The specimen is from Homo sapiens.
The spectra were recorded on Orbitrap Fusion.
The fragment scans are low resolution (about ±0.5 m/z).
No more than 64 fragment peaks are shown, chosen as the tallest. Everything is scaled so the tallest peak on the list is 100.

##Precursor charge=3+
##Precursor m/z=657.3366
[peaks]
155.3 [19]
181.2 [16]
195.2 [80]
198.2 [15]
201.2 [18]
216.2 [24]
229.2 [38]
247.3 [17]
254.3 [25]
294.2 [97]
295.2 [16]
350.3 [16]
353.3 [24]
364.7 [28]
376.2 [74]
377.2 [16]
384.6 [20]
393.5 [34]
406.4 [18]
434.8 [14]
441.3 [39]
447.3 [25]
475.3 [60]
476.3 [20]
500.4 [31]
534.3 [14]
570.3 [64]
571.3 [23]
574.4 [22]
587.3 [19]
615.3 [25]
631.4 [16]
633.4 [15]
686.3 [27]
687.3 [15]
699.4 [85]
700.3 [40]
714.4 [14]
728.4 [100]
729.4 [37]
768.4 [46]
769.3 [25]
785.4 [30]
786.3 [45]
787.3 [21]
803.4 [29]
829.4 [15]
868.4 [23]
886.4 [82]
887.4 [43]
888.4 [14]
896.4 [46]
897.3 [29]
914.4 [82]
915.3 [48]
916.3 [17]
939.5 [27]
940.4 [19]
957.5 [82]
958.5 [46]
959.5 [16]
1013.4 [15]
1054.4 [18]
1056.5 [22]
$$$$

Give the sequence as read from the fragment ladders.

From precursor m/z 657.3366 and charge 3+, the neutral mass comes to 1968.988 Da.

y ladder (C-terminus first), start = water + proton (19.018):
y(n) 155.3: +136.3 = a gap of unknown composition
y(n) 254.3: +99.0 = V
y(n) 353.3: +99.0 = V
y(n) 500.4: +147.1 = F
y(n) 631.4: +131.0 = M
y(n) 728.4: +97.0 = P
y(n) 829.4: +101.0 = T
y(n) 886.4: +57.0 = G
Gap from the last y ion to MH+: 1083.6 = a gap of unknown composition

The b-ion series, read from the N-terminus, with a start of 1.007 (one proton):
b2 195.2: +194.2 = perhaps G + H, or P + P (order unknown)
b3 294.2: +99.0 = V
b4 441.3: +147.1 = F
b5 570.3: +129.0 = E
b6 699.4: +129.1 = E
b7 786.3: +86.9 = S
b8 914.4: +128.1 = K/Q
b9 1013.4: +99.0 = V

Across the two ladders, b 1013.4 to the complement of y 886.4: 71.2 = A

That gives [194.2]VFEES(K/Q)VAGTPMFVV[136.3]; these steps do not settle the rest.

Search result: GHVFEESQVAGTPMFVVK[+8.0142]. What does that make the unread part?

194.2 = GH (calculated 194.080)
136.3 = K[+8.0142] (calculated 136.109)
Calculated mass 1968.986 Da; observed 1968.988 Da.

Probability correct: 99%
Peaks accounted for:
* 155.3 = y1+
* 195.2 = b2+
* 254.3 = y2+
* 294.2 = b3+
* 350.3 = b6++
* 353.3 = y3+
* 441.3 = b4+
* 500.4 = y4+
* 570.3 = b5+
* 631.4 = y5+
* 699.4 = b6+
* 700.3 = b6+ iso1
* 728.4 = y6+
* 729.4 = y6+ iso1
* 768.4 = b7-H2O+
* 769.3 = b7-H2O+ iso1
* 786.3 = b7+
* 787.3 = b7+ iso1
* 829.4 = y7+
* 886.4 = y8+
* 887.4 = y8+ iso1
* 914.4 = b8+
* 915.3 = b8+ iso1
* 957.5 = y9+ or y17++
* 1013.4 = b9+
* 1056.5 = y10+ or a10+